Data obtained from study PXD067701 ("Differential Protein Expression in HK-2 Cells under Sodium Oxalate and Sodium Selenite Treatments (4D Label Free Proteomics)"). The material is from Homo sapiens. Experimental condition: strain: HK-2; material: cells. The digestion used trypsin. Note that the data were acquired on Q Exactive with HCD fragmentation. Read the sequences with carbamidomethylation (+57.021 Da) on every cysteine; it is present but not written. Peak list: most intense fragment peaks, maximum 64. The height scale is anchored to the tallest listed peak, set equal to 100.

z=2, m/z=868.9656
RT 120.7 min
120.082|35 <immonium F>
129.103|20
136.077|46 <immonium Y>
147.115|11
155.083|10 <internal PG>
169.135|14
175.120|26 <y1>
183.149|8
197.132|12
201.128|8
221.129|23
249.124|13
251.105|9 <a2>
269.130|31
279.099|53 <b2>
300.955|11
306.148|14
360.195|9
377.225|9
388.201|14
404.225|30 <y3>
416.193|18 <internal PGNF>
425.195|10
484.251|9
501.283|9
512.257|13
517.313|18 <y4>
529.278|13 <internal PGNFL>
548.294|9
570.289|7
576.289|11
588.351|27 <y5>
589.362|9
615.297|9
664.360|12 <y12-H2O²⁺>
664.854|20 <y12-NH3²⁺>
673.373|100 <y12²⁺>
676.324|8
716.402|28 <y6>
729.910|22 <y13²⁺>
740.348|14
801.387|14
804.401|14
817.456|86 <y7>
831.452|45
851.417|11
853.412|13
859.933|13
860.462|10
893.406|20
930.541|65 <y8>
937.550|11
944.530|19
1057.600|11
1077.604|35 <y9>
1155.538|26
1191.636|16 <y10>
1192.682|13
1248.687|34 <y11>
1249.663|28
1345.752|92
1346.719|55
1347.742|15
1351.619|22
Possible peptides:
#1 YDLPGNFLTQALTQR [99%]
PTMs: none | Elemental formula: C78H121N21O24 | Monoisotopic mass: 1735.8893 Da | Mass error: +15.7 ppm | Explained intensity: 49% | Cleavages seen: 12 of 14 | Protein match: E3 UFM1-protein ligase 1 (UFL1, O94874) | Protein positions: 146-160 | Observed mass: 1735.917 Da | Termini: one end was not made by the enzyme